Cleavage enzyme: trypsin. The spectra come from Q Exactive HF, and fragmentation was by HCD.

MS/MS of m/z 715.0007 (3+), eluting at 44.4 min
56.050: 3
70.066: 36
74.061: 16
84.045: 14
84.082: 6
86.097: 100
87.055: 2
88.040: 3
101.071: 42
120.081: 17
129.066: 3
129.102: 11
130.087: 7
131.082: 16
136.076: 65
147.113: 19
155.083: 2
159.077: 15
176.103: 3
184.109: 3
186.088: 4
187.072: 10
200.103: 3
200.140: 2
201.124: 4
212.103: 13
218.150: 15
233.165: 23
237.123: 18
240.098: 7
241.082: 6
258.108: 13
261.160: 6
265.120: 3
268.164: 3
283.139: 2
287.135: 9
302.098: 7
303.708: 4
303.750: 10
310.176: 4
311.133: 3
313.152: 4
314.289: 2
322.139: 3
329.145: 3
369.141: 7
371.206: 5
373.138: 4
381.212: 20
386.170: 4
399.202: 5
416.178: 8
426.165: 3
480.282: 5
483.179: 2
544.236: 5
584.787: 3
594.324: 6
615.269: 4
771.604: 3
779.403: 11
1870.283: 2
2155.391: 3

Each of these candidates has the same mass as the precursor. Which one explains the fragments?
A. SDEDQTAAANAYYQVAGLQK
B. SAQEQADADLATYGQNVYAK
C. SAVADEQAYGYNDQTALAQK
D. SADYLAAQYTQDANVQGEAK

B; SAQEQADADLATYGQNVYAK.

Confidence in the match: high, 99%
Peaks accounted for: y1+ = 147.113; y1++ = 74.061; y2+ = 218.150; y3+ = 381.212; y4+ = 480.282; y5+ = 594.324; y7+ = 779.403; b2+ = 159.077; b3+ = 287.135; b4+ = 416.178; b5+ = 544.236; b6+ = 615.269; y1-H2O+ = 129.102; y1-NH3+ = 130.087; y2-H2O+ = 200.140; y2-NH3+ = 201.124; a2+ = 131.082; GQ internal = 186.088; AD internal = 187.072; AQ internal = 200.103; TY-CO internal = 237.123; QE-H2O internal = 240.098; QE internal = 258.108; TY internal = 265.120; DAD internal = 302.098; AQE-H2O internal = 311.133; TYG internal = 322.139; AQE internal = 329.145; ADAD internal = 373.138; QEQ internal = 386.170; GQNV internal = 399.202; imm(E-H2O) = 84.045; imm(K-NH3) = 84.082; imm(L/I) = 86.097; imm(N) = 87.055; imm(D) = 88.040; imm(Q) = 101.071; imm(Y) = 136.076